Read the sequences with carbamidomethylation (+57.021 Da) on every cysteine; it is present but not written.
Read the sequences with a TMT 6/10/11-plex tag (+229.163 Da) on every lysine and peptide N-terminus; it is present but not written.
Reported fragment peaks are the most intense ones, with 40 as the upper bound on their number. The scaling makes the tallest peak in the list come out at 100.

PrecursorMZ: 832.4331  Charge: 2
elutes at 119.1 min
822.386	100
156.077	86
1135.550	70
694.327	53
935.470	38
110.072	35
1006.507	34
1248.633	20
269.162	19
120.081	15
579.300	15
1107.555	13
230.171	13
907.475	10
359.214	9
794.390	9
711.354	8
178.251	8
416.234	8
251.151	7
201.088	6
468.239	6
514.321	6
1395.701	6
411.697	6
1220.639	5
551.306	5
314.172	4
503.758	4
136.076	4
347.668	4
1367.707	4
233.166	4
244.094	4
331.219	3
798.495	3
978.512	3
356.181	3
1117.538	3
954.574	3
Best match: EGYDQIAELFLH
Match confidence: 99%
Modified residues: only the fixed ones | Monoisotopic mass: 1662.8456 Da | Mass error: +3.6 ppm | Matched intensity: 92% | Species: Desulfitobacterium hafniense | Observed mass: 1662.852 Da | Termini: one end was not made by the enzyme | Order not fixed by the main ion series: none
Peak identities:
822.386,b5
156.077,y1
1135.550,b8
694.327,b4
935.470,b6
110.072,immonium H
1006.507,b7
1248.633,b9
269.162,y2
120.081,immonium F
579.300,b3
1107.555,a8
230.171,whole tag
907.475,a6
359.214,b1
794.390,a5
416.234,b2
251.151,y2-18
201.088,internal AE
1395.701,b10
1220.639,a9
551.306,a3
314.172,internal IAE
136.076,immonium Y
1367.707,a10
244.094,internal DQ
331.219,a1
978.512,a7
1117.538,b8-18

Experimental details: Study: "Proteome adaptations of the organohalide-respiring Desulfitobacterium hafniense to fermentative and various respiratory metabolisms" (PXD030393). Sample origin: Desulfitobacterium hafniense DCB-2. The protein sample was treated with trypsin for digestion. Fragmentation: HCD; instrument: Orbitrap Fusion Lumos.